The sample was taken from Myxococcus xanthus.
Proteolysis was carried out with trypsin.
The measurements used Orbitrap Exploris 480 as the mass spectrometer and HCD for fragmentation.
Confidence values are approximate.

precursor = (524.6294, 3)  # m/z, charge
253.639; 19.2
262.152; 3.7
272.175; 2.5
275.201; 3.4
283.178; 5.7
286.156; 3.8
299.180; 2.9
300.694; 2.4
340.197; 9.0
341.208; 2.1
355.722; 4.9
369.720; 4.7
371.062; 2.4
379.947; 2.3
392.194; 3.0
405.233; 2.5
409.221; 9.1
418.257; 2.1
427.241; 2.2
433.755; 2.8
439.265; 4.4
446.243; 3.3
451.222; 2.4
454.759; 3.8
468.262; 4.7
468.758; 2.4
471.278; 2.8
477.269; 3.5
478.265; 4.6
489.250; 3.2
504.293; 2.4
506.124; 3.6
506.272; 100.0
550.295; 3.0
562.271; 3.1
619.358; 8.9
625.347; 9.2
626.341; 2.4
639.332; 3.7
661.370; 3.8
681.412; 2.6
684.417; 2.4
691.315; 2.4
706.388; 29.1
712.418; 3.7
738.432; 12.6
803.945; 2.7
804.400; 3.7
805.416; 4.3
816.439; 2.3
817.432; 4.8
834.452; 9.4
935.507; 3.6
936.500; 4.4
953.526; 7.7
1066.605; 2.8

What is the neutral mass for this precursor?
M = (m/z − 1.00728) × 3 = 1570.866 Da.

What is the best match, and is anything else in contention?
GPGKVWLQSLPFSR, 99%

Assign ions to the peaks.
253.639 y4++ | 262.152 y2 | 283.178 int(PGK) | 286.156 int(VW) | 340.197 b4 | 369.720 b7++ | 392.194 y3-NH3 | 409.221 y3 | 433.755 b8++ | 439.265 b5 | 468.262 b9-H2O++ | 468.758 b9-NH3++ | 477.269 b9++ | 489.250 y4-NH3 | 506.272 y4 | 619.358 y5 | 625.347 b6 | 681.412 int(PGKVWL) | 706.388 y6 | 738.432 b7 | 816.439 y7-H2O | 817.432 y7-NH3 | 834.452 y7 | 935.507 b9-H2O | 936.500 b9-NH3 | 953.526 b9 | 1066.605 b10

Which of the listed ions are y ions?
y2, y3, y4, y5, y6 and y7.